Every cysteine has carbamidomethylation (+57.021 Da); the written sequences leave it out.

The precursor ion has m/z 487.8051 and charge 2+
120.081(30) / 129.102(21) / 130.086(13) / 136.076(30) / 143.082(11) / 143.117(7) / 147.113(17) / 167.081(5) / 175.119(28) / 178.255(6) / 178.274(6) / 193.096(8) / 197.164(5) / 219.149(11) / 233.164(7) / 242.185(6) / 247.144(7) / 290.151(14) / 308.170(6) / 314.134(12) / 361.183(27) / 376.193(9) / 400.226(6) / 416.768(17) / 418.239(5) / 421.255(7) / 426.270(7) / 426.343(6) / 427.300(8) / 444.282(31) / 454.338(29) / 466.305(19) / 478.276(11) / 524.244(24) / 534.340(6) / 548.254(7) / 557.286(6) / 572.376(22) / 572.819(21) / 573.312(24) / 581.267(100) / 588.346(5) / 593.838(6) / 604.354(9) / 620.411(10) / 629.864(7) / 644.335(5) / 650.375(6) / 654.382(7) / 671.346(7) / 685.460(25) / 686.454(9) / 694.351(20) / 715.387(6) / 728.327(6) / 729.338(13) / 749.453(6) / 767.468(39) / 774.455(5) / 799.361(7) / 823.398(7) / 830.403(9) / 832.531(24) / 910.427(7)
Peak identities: 175.119 y1 +R, 290.151 y2 +D, 418.239 y3 +K, 242.185 b2 +KL, 444.282 b4 +TT, 685.460 b6 +LK, 400.226 y3-H2O, 426.270 b4-H2O
Candidates:
1. KLTTLKDR [0.90]
Formula: C42H79N13O13; Calculated mass: 973.5920 Da; Error: +3.7 ppm; Share of listed intensity explained: 14%; Bonds covered: 5 of 7; Precursor neutral mass: 973.596 Da; Order not fixed by the main ion series: K1-L2

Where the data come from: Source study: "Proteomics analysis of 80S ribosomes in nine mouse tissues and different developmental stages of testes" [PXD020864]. The sample was taken from Mus musculus. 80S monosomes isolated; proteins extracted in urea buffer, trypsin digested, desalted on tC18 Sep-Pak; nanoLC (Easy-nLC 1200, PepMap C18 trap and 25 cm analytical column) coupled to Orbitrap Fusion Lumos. Recorded for this sample: material: kidney; time: adult; extract: 80S ribosome (monosome) proteins. Proteins were proteolysed with trypsin. Fragmentation was carried out by HCD, with Orbitrap Fusion Lumos as the instrument.